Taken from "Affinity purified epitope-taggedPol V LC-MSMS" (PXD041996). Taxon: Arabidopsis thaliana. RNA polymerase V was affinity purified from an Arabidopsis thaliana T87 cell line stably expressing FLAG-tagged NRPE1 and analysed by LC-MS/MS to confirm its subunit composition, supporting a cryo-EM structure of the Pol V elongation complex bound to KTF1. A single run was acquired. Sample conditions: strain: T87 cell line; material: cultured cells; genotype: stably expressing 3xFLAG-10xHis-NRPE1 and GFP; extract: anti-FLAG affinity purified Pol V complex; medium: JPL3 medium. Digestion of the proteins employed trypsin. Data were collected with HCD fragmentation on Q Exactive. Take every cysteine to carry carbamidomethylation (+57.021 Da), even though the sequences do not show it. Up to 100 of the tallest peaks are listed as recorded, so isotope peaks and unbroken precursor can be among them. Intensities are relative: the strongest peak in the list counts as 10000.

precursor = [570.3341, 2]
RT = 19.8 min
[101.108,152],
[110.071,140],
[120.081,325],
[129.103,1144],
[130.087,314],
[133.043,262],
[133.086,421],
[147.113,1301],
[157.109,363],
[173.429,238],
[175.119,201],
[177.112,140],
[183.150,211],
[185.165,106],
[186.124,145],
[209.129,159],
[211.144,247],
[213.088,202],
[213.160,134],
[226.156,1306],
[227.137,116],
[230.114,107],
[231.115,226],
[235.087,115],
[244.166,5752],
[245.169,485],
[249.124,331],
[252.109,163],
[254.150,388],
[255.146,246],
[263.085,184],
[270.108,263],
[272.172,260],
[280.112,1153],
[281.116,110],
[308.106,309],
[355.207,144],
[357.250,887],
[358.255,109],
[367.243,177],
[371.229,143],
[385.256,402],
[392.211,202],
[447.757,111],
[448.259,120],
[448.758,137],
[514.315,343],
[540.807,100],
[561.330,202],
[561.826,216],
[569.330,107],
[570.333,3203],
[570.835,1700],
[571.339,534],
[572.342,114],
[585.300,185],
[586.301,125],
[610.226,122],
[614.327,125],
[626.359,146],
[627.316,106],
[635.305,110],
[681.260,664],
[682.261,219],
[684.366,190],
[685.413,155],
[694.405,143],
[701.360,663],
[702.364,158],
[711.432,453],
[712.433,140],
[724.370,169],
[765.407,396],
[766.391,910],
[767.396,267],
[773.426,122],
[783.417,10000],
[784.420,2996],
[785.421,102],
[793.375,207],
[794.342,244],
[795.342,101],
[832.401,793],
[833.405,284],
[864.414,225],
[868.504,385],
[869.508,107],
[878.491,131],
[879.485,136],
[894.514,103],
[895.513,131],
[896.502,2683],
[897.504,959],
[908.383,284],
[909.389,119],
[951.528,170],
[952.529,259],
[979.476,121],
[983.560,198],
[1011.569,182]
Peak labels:
147.113 y1
244.166 y2
357.250 y3
626.359 y6
773.426 y7
983.560 y9
367.243 b3
514.315 b4
783.417 b7
392.211 b7 2+
896.502 b8
448.758 b8 2+
129.103 y1-H2O
130.087 y1-NH3
226.156 y2-H2O
227.137 y2-NH3
765.407 b7-H2O
766.391 b7-NH3
878.491 b8-H2O
868.504 a8
561.330 precursor-H2O 2+
561.826 precursor-NH3 2+
570.333 precursor 2+
183.150 internal-PL-CO
211.144 internal-PL
213.088 internal-PD
270.108 internal-GPD
627.316 internal-PLFGPD
101.108 immonium K
120.081 immonium F
245.169 y2 isotope
358.255 y3 isotope
570.835 precursor 2+ isotope
571.339 precursor 2+ 2nd isotope
767.396 b7-NH3 isotope
784.420 b7 isotope
785.421 b7 2nd isotope
869.508 a8 isotope
897.504 b8 isotope
Putative peptide: RPLFGPDLPK
Estimated confidence: secure, 99%
Next best: none
Elemental formula: C54H86N14O13
Calculated mass: 1138.6499 Da
Error: +3.3 ppm
Share of listed intensity explained: 73%
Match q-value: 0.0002
Precursor neutral mass: 1138.654 Da